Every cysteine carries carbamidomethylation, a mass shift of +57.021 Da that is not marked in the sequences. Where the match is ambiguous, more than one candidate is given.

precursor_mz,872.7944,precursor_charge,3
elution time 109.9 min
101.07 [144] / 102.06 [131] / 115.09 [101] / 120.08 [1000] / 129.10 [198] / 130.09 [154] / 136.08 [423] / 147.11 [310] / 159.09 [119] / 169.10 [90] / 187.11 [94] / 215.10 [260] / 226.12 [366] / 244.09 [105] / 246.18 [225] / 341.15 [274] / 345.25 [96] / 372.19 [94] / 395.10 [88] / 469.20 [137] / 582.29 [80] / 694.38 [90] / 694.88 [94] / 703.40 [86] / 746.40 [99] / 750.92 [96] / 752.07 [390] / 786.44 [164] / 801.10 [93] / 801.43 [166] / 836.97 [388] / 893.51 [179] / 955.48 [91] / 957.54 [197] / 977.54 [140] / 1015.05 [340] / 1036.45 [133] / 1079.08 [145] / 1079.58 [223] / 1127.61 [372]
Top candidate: VDFPQDQLTALTGRIQEAGTEVVK picked at isotope +1
Estimated probability: 90%
Modified residues: none | Formula: C114H187N31O39 | Calculated mass: 2614.3602 Da | Bonds covered: 14 of 23 | Organism: Homo sapiens | Precursor neutral mass: 2615.361 Da (M+1 peak) | Residues whose order the peaks leave open: V1-D2, T12-E17, A18-E21
Fragment assignments: F immonium at 120.08, y21+++ at 752.07, y16++ at 836.97, y21++ at 1127.61, int. PQ at 226.12, y19++ at 1015.05, y1 at 147.11, int. PQD at 341.15, b2 at 215.10, y2 at 246.18, y20++ isotope at 1079.58, y1-H2O at 129.10, y18++ at 957.54, y17++ at 893.51, y22+++ isotope at 801.43, y15++ at 786.44, y1-NH3 at 130.09, y20++ at 1079.08, Q immonium at 101.07, int. PQDQ at 469.20, E immonium at 102.06, int. QD at 244.09, y14++ at 750.92, y3 at 345.25, a2 at 187.11, y13++ isotope at 694.88, y22+++ at 801.10, y13++ at 694.38, y7 at 703.40, int. PQDQL at 582.29

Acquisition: Species of origin: Homo sapiens. Conditions of this sample: material: T lymphocyte nuclei; silac mix: resting vs IL-2 stimulated 5 min. Protease used: trypsin. The technique used to fragment the peptides was HCD.